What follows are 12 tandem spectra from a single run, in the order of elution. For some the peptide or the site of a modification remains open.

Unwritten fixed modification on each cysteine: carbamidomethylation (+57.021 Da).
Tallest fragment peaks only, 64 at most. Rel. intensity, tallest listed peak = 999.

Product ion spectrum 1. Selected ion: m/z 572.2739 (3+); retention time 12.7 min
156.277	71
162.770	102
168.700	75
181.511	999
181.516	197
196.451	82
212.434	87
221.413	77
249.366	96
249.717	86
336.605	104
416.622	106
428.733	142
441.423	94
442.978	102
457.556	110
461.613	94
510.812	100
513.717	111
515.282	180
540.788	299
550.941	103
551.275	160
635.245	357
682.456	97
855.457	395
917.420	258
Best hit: SM[Oxidation]REDPQPDKPAAEK
Confidence in the match: tentative
Alternatives: nothing close
Annotation: y5+ at 515.282 | y10++ at 540.788 | precursor-CH4SO+++ at 550.941 | precursor-CH4SO+++ 13C at 551.275 | b5+ at 635.245 | y8+ at 855.457

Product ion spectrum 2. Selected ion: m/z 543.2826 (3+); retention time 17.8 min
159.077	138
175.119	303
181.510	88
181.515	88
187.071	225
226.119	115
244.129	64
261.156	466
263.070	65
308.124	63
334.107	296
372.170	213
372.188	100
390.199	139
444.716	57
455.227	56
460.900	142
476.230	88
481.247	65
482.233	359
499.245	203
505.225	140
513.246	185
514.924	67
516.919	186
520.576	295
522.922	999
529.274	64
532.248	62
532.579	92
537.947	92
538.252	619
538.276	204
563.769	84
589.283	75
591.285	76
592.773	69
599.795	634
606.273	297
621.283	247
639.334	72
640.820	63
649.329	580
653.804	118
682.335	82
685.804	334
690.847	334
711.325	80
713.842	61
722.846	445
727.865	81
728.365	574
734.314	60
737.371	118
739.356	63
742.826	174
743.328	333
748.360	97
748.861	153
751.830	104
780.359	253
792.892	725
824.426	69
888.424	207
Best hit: unidentified

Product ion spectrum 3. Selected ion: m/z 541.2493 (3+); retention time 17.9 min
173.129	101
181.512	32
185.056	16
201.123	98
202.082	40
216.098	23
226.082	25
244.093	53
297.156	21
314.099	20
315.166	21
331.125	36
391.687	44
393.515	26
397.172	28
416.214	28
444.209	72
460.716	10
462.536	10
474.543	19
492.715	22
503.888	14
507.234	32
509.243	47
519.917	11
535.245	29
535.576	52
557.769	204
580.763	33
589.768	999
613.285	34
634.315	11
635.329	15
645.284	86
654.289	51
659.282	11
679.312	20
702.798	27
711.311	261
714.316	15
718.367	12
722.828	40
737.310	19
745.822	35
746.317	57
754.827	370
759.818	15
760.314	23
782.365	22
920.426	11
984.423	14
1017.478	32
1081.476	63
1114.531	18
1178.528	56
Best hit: ISNEPPSDM[Oxidation]KSNMR
Confidence in the match: confident
Alternatives: nothing close
Annotation: a2+ at 173.129 | b2+ at 201.123 | int(SN) at 202.082 | int(NE-CO) at 216.098 | int(NE-H2O) at 226.082 | int(NE) at 244.093 | b3-H2O+ at 297.156 | b3+ at 315.166 | int(SNE) at 331.125 | y6++ at 391.687 | int(PPSD) at 397.172 | a4+ at 416.214 | b4+ at 444.209 | y8-CH4SO++ at 460.716 | y12+++ at 474.543 | y8++ at 492.715 | y4+ at 507.234 | precursor-CH4SO+++ at 519.917 | precursor-H2O+++ at 535.245 | precursor-NH3+++ at 535.576 | y10-CH4SO++ at 557.769 | y10-H2O++ at 580.763 | y10++ at 589.768 | y5+ at 635.329 | y11-H2O++ at 645.284 | y11++ at 654.289 | y12-CH4SO++ at 679.312 | y12-NH3++ at 702.798 | y12++ at 711.311 | y6-CH4SO+ at 718.367 | y13-CH4SO++ at 722.828 | y13-H2O++ at 745.822 | y13-NH3++ at 746.317 | y13++ at 754.827 | y6+ at 782.365 | y8-CH4SO+ at 920.426 | y8+ at 984.423 | y9-CH4SO+ at 1017.478 | y9+ at 1081.476 | y10-CH4SO+ at 1114.531 | y10+ at 1178.528

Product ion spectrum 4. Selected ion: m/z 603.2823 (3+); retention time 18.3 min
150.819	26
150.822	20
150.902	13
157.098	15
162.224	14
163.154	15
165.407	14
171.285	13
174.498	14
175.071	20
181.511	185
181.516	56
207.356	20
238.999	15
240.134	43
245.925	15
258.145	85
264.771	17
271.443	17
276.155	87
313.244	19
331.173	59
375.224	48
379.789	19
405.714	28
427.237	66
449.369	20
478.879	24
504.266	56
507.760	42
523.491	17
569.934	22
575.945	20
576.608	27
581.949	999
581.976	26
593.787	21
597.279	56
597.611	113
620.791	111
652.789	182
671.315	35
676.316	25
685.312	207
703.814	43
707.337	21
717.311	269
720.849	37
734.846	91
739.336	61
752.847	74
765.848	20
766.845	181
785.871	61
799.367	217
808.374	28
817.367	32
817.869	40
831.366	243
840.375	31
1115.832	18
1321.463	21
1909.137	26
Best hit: SSRPPREM[Oxidation]TMDEVEK
Confidence in the match: tentative
Alternatives: SSRPPREMTM[Oxidation]DEVEK (tentative)
Localization is not certain.
Annotation (best match): b2+ at 175.071 | y2-H2O+ at 258.145 | y2+ at 276.155 | b3+ at 331.173 | y3+ at 375.224 | b7++ at 405.714 | y4+ at 504.266 | precursor-CH4SO+++ at 581.949 | precursor-H2O+++ at 597.279 | precursor-NH3+++ at 597.611 | b11++ at 652.789 | y12-CH4SO++ at 707.337 | b12++ at 717.311 | y12++ at 739.336 | b13++ at 766.845 | b14++ at 831.366

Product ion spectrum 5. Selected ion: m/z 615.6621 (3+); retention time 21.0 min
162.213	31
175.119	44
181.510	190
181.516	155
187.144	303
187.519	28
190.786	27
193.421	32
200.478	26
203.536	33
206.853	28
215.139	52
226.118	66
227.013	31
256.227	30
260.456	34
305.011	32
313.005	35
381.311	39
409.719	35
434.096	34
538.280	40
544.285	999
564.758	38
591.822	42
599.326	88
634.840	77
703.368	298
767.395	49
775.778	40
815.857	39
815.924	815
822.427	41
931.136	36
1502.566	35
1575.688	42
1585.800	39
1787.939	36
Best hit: TIPQHSPIRTDHVTSR
Confidence in the match: fairly confident
Alternatives: nothing close
Annotation: y1+ at 175.119 | a2+ at 187.144 | b2+ at 215.139 | int(PQ) at 226.118 | y14+++ at 544.285 | y5+ at 599.326 | y11++ at 634.840 | y12++ at 703.368 | y13++ at 767.395 | y14++ at 815.924

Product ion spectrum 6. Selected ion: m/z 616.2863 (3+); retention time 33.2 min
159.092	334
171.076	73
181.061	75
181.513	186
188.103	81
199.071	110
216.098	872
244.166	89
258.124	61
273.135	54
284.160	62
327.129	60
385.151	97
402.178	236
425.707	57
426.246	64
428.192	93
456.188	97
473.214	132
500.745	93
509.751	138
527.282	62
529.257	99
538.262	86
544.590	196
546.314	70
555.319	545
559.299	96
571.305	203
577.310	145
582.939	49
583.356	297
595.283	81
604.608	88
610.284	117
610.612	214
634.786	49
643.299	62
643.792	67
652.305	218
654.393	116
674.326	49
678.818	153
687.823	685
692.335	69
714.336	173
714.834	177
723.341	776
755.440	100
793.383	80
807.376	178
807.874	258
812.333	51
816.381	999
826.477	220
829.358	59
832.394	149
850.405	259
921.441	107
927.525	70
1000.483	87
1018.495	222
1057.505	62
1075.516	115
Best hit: not identified

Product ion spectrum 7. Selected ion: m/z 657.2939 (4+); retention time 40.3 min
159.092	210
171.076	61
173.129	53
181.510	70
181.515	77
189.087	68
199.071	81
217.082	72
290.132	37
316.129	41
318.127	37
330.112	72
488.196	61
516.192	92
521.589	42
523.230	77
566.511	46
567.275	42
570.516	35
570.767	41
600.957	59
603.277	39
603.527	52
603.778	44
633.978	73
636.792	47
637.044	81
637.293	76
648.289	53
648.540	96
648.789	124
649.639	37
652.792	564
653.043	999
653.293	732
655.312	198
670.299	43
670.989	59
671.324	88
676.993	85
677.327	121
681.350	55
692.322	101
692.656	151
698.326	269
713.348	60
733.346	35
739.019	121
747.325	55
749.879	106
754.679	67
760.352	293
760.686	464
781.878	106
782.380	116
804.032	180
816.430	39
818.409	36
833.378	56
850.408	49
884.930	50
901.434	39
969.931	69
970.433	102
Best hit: ESMWEYTHHTGRVEAAAFNSM[Oxidation]R
Confidence in the match: fairly confident
Alternatives: nothing close
Annotation: W immonium at 159.092 | a2+ at 189.087 | b2-H2O+ at 199.071 | b2+ at 217.082 | int(MW-CO) at 290.132 | int(WE) at 316.129 | int(MW) at 318.127 | b3-H2O+ at 330.112 | b4-H2O+ at 516.192 | y14+++ at 521.589 | y4+ at 523.230 | y15+++ at 567.275 | y19++++ at 570.516 | y19++++ 13C at 570.767 | y16+++ at 600.957 | y20++++ at 603.277 | y20++++ 13C at 603.527 | y20++++ 13C2 at 603.778 | precursor-H2O++++ at 652.792 | precursor-NH3++++ at 653.043 | precursor-NH3++++ 13C at 653.293 | y17+++ at 655.312 | y5+ at 670.299 | y13-CH4SO++ at 681.350 | y18+++ at 698.326 | y13++ at 713.348 | y14-CH4SO++ at 749.879 | y19+++ at 760.352 | y19+++ 13C at 760.686 | y14++ at 781.878 | y14++ 13C at 782.380 | y20+++ at 804.032 | y15-CH4SO++ at 818.409 | y15++ at 850.408 | b17-H2O++ at 969.931 | b17-H2O++ 13C at 970.433

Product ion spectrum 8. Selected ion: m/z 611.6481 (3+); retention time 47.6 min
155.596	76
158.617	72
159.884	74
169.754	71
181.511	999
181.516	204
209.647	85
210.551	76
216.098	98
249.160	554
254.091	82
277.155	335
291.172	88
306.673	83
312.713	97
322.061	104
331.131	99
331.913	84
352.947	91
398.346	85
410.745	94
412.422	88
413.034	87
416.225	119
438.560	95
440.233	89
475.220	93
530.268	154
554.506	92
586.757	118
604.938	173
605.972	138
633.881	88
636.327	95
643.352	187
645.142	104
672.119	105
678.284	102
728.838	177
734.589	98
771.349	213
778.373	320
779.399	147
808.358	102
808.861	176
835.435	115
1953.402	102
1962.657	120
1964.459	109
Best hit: not identified

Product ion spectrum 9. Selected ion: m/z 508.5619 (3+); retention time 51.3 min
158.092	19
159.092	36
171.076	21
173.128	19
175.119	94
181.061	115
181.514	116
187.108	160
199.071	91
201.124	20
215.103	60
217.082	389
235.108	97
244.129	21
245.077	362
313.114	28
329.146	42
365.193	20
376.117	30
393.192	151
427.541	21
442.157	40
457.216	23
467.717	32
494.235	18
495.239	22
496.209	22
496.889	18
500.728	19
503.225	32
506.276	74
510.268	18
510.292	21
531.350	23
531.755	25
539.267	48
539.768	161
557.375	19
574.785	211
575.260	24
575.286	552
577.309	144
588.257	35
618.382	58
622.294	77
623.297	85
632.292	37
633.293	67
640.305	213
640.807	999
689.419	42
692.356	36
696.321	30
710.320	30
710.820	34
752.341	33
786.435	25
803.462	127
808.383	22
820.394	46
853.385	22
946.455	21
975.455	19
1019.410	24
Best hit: DEMANRDWLSMR
Confidence in the match: fairly confident
Alternatives: nothing close
Annotation: y1-NH3+ at 158.092 | W immonium at 159.092 | y1+ at 175.119 | a2+ at 217.082 | b2+ at 245.077 | b3+ at 376.117 | y3+ at 393.192 | int(ANRD) at 457.216 | y4+ at 506.276 | y8++ at 539.267 | y9++ at 574.785 | y10++ at 640.305 | y5+ at 692.356 | y7-NH3+ at 946.455

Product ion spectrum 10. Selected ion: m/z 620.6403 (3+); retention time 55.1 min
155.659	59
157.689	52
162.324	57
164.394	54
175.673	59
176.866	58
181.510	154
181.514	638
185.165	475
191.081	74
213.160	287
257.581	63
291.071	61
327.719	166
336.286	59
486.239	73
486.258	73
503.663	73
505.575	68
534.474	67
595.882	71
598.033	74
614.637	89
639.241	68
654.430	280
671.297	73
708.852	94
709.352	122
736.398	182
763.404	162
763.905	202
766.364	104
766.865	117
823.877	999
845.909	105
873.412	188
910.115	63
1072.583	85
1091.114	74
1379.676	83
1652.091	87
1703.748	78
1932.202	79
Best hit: none found

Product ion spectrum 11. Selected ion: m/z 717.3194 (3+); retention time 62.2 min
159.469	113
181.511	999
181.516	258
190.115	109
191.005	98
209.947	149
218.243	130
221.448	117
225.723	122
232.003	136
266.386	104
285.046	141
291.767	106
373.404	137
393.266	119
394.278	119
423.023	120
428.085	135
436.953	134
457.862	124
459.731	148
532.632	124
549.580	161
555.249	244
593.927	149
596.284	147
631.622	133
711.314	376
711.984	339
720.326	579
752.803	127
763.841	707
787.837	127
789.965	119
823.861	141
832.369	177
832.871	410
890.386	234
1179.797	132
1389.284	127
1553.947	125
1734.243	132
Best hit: [Gln->pyro-Glu]-QFLDHSGWYDRADNTWR
Confidence in the match: fairly confident
Alternatives: nothing close
Annotation: y7++ at 459.731 | b6+ at 711.314 | y11++ at 720.326 | y12++ at 763.841 | b13++ at 787.837 | y13-NH3++ at 823.861 | y13++ at 832.369

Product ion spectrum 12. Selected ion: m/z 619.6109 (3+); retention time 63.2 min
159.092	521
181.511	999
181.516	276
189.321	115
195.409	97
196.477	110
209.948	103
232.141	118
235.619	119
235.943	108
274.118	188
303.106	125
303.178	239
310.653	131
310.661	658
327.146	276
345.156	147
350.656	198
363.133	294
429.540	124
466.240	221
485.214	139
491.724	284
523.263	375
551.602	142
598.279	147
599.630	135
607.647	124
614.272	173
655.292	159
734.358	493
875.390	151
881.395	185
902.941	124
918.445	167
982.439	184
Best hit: WSAWCAITM[Oxidation]NPGYAGR
Confidence in the match: confident
Alternatives: nothing close
Annotation: W immonium at 159.092 | y2+ at 232.141 | b2+ at 274.118 | y3+ at 303.178 | y6++ at 310.661 | b3-H2O+ at 327.146 | b3+ at 345.156 | int(TM[Oxidation]N) at 363.133 | y4+ at 466.240 | y9++ at 491.724 | y5+ at 523.263 | precursor-CH4SO+++ at 598.279 | y12-NH3++ at 655.292 | y7+ at 734.358 | b7+ at 875.390 | y8+ at 881.395 | y9-CH4SO+ at 918.445 | y9+ at 982.439

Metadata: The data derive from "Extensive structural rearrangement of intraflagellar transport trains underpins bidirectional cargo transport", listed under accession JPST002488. The sample originates from Chlamydomonas reinhardtii. Conditions of this sample: strain: CC-4422 (dhc1b-3, mt+); genotype: dhc1b-3 temperature-sensitive dynein-2 heavy chain mutant; material: cilia; treatment: 34 °C for 10 hours, in situ DSSO cross-linking; medium: Tris-acetate-phosphate (TAP); extract: DSSO cross-linked peptides, size exclusion chromatography fraction; fraction: SEC B12. Digestion was done with trypsin. Mass spectrometer: Orbitrap Eclipse.